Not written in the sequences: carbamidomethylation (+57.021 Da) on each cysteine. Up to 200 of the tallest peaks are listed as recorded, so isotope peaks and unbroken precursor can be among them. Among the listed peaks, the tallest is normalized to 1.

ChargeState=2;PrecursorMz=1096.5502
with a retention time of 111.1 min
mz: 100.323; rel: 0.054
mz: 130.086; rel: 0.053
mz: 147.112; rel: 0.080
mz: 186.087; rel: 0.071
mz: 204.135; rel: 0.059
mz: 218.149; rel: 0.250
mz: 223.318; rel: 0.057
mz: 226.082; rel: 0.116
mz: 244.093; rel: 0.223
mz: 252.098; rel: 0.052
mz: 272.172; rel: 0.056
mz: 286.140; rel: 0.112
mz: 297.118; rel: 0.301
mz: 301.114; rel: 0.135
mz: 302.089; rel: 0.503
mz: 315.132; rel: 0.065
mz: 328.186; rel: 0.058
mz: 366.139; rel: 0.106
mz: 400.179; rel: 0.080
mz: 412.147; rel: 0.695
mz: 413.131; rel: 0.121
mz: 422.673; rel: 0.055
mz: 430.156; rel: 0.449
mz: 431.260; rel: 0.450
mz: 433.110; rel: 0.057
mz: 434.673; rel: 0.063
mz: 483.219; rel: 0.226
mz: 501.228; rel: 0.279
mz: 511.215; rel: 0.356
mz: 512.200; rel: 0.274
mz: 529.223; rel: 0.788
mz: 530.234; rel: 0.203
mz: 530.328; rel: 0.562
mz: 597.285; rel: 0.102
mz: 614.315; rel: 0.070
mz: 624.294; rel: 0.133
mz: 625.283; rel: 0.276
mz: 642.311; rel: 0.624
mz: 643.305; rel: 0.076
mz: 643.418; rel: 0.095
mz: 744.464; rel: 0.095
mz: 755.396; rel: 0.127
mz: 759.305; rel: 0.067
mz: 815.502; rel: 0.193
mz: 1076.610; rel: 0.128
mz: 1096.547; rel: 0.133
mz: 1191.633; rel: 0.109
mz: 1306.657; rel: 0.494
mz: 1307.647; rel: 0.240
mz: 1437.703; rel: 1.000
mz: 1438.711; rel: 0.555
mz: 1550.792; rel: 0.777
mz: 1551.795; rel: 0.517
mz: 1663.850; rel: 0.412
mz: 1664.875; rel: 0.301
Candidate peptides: {"ENADVIIMDDNFATIVNVAK": 0.99}
Modified residues: none; Elemental formula: C95H154N24O33S; Precursor mass error: +1.3 ppm; Explained intensity: 83%; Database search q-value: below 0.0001; Measured neutral mass: 2191.086 Da; Order taken from the database: E1-N2, N11-F12, N17-V18
Fragment matches:
147.112 → y1
218.149 → y2
431.260 → y4
530.328 → y5
643.418 → y6
744.464 → y7
815.502 → y8
1076.610 → y10
1191.633 → y11
1306.657 → y12
1437.703 → y13
1550.792 → y14
1663.850 → y15
244.093 → b2
315.132 → b3
430.156 → b4
529.223 → b5
642.311 → b6
755.396 → b7
130.086 → y1-NH3
226.082 → b2-H2O
297.118 → b3-H2O
412.147 → b4-H2O
413.131 → b4-NH3
511.215 → b5-H2O
512.200 → b5-NH3
624.294 → b6-H2O
625.283 → b6-NH3
501.228 → a5
614.315 → a6
1096.547 → prec^2
186.087 → internal-NA
286.140 → internal-ADV
301.114 → internal-NAD
328.186 → internal-DVI
400.179 → internal-NADV
1438.711 → y13 iso1
1551.795 → y14 iso1

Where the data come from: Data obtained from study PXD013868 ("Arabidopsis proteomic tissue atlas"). Organism(s): Arabidopsis thaliana. Sample details: strain: Columbia-0; genotype: wild type. The protease here was trypsin. Acquisition details: instrument Q Exactive HF, fragmentation HCD.